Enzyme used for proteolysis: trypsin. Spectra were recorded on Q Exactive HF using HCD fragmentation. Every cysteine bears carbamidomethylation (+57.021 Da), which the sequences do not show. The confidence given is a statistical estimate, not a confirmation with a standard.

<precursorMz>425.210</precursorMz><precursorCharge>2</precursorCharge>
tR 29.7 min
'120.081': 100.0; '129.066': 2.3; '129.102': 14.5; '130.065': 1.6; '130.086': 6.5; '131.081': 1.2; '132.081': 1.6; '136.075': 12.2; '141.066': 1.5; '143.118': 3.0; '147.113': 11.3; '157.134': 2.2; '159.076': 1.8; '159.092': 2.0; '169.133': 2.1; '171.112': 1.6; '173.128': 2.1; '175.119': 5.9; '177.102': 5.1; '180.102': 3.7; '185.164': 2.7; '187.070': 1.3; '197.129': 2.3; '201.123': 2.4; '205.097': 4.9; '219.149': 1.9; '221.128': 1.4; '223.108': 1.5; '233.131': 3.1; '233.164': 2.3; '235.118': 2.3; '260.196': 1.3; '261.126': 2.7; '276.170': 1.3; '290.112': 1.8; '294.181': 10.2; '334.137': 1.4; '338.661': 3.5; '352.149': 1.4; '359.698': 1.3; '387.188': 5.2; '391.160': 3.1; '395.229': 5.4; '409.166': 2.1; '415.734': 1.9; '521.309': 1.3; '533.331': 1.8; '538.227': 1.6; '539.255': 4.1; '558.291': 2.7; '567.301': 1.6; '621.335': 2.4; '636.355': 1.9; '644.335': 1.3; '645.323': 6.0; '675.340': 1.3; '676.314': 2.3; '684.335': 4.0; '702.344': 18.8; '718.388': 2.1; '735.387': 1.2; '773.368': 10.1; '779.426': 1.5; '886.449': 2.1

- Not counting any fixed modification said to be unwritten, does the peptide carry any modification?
  No, none to report.

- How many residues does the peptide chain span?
  7 residues in total.

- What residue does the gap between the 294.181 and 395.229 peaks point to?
  The observed gap, 101.048, agrees with the residue mass of threonine (T), 101.048.

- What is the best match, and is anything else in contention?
  FGSYTFK
P(correct): 0.99

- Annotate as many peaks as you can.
  y1 147.113, y2 294.181, y3 395.229, y4 558.291, y5 645.323, y6 702.344, b2 205.097, y1-H2O 129.102, y1-NH3 130.086, y2-H2O 276.170, y6-H2O 684.335, b5-H2O 538.227, a2 177.102, internal SYT-H2O 334.137, internal SYT 352.149, imm F 120.081, imm Y 136.075

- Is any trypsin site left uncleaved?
  Missed sites: 0.